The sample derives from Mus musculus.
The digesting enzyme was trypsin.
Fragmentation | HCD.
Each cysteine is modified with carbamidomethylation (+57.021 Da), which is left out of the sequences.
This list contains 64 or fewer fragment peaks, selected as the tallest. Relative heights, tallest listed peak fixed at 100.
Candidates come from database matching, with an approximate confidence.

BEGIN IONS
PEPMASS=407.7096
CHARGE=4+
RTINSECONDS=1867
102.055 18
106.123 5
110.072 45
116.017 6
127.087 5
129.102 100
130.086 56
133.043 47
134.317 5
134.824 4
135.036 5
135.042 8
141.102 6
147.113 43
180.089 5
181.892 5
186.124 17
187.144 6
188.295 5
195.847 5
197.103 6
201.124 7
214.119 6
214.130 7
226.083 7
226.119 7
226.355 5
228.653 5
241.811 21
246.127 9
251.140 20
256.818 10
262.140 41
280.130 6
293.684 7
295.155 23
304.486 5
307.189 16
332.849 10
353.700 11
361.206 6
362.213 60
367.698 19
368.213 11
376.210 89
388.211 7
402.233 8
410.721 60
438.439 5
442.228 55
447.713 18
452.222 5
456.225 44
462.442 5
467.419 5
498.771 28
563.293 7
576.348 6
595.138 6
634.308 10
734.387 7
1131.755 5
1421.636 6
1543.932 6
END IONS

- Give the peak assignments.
  y(1)-H2O (129.102); b(6)++ (376.210); y(1)-NH3 (130.086); imm. C(cam) (133.043); imm. H (110.072); b(7)++ (456.225); y(1) (147.113); y(2) (262.140); b(4)++ (251.140); b(6)-NH3++ (367.698); b(7)-NH3++ (447.713); imm. E (102.055); b(10)++ (634.308); b(2) (214.130); b(6)-NH3 (734.387); b(2)-NH3 (197.103); y(3) (361.206); b(7)+++ (304.486)

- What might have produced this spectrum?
  GRMRIHCLENVDK (0.99)